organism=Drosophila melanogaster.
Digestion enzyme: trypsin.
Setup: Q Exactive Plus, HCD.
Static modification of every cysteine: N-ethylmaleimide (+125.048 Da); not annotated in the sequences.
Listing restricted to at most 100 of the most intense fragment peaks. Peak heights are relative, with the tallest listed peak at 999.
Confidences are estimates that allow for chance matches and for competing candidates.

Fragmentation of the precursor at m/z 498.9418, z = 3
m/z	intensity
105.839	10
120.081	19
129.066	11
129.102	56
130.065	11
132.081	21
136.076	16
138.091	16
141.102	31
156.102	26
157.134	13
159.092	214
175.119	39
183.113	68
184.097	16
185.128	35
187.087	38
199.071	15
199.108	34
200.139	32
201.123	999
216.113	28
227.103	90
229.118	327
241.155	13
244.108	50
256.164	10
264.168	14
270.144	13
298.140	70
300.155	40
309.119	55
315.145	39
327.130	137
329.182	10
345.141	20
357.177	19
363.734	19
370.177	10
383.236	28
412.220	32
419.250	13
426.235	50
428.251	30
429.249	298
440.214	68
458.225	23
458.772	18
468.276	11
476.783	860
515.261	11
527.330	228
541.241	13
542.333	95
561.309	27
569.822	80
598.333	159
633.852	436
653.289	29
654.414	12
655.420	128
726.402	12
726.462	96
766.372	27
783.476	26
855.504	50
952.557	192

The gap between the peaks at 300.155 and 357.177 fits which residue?
gap=57.022; residue=glycine (G); residue mass=57.021

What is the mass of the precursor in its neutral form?
Subtract 1.00728 from the m/z and multiply the result by 3: 1493.804 Da.

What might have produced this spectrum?
#1 DLAGWPEAKPAAIR	confident, 99%

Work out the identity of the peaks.
175.119 y1; 527.330 y5; 264.168 y5^2; 655.420 y6; 726.462 y7; 363.734 y7^2; 855.504 y8; 952.557 y9; 476.783 y9^2; 569.822 y10^2; 598.333 y11^2; 633.852 y12^2; 229.118 b2; 300.155 b3; 357.177 b4; 419.250 y8-H2O^2; 561.309 y10-NH3^2; 201.123 a2; 329.182 a4; 129.066 internal AG; 157.134 internal LA-CO; 185.128 internal LA; 199.108 internal PE-CO; 200.139 internal AK; 216.113 internal GW-CO; 227.103 internal PE; 244.108 internal GW; 256.164 internal AAI; 298.140 internal PEA; 315.145 internal AGW; 426.235 internal PEAK; 159.092 Imm-W

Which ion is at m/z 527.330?
At m/z 527.330: y5, corresponding to the last 5 residues (PAAIR), charge 1+.

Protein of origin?
Leukotriene A(4) hydrolase (pepCG10602, Q9VJ39), residues 647 to 660; it is shared, with other genes numbering 1.